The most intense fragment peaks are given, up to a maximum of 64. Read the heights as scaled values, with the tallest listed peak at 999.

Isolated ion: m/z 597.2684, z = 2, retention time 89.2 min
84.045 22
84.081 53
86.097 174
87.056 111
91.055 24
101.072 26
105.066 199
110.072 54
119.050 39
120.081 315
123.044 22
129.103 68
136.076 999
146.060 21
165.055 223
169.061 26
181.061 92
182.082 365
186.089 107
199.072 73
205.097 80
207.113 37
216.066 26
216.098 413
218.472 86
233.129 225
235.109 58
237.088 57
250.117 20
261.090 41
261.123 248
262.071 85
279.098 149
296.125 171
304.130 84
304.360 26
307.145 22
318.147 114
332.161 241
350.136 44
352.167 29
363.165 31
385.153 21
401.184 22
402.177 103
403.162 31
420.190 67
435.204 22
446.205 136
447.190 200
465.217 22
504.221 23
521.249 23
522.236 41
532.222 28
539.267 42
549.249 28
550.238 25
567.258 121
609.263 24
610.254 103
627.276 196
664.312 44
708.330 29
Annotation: [(182.082, "y1 +Y"), (296.125, "y2 +N"), (627.276, "y5 +PYA"), (216.098, "b2 +SQ"), (363.165, "b3 +F"), (420.190, "b4 +G"), (567.258, "b5 +F"), (664.312, "b6 +P"), (279.098, "y2-NH3"), (350.136, "y3-NH3"), (610.254, "y5-NH3"), (199.072, "b2-NH3"), (402.177, "b4-H2O"), (403.162, "b4-NH3"), (549.249, "b5-H2O"), (550.238, "b5-NH3"), (186.089, "internal-AN"), (205.097, "internal-FG"), (207.113, "internal-YA-CO"), (233.129, "internal-PY-CO"), (235.109, "internal-YA"), (261.123, "internal-PY"), (332.161, "internal-PYA"), (352.167, "internal-FGF"), (446.205, "internal-PYAN"), (465.217, "internal-GFPY"), (84.045, "Q-NH3 immonium"), (87.056, "N immonium"), (101.072, "Q immonium"), (120.081, "F immonium"), (136.076, "Y immonium")]
Possible sequences:
- SQFGFPYANY - 99%
PTMs: none; Molecular formula: C58H72N12O16; Theoretical neutral mass: 1192.5189 Da; Intensity explained: 69%; Bond coverage: 7 of 9; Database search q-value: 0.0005; From protein: Exostosin-like 2 (EXTL2, Q9UBQ6); Position in protein: 317-326; Organism: Homo sapiens; Observed mass: 1192.522 Da; Stretches of unproven order: S1-Q2, Y7-A8

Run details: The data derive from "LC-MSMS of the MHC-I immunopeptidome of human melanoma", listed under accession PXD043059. Source species: Homo sapiens. Sample conditions: extract: MHC class I immunoprecipitated peptides. The peptides under study were measured in the absence of a protease digestion step. The measurements were made on orbitrap.